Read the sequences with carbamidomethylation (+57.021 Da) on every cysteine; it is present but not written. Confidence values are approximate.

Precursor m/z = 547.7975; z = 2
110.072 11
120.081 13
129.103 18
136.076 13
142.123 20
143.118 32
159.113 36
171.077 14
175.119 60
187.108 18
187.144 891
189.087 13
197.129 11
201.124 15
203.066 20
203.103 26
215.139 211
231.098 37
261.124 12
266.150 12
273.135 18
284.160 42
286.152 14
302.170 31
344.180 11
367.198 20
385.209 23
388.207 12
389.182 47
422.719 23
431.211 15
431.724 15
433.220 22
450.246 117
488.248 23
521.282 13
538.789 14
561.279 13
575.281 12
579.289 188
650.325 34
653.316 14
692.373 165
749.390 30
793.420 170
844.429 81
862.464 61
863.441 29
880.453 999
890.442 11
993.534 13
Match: TLSTLEFQR (confidence 0.70); or TLSTIEFQR (confidence 0.25)
These differ only by I and L, which have the same mass.
Measured neutral mass: 1093.580 Da
Fragment matches, assuming the first:
y7+: 880.453
a2+: 187.144
b2+: 215.139
y4+: 579.289
y6+: 793.420
y5+: 692.373
y3+: 450.246
y1+: 175.119
b3-H2O+: 284.160
b3+: 302.170
b4-H2O+: 385.209
y3-NH3+: 433.220
internal-STLE: 431.211
internal-LS: 201.124
y7-H2O++: 431.724
internal-ST-H2O: 171.077
parent-H2O++: 538.789
y2-NH3+: 286.152
y4-H2O+: 561.279
Imm-F: 120.081
internal-ST: 189.087
y8+: 993.534
y6-H2O++: 388.207
b2-H2O+: 197.129
internal-TLE: 344.180

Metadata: organism=Homo sapiens. MS2 fragmentation method: HCD.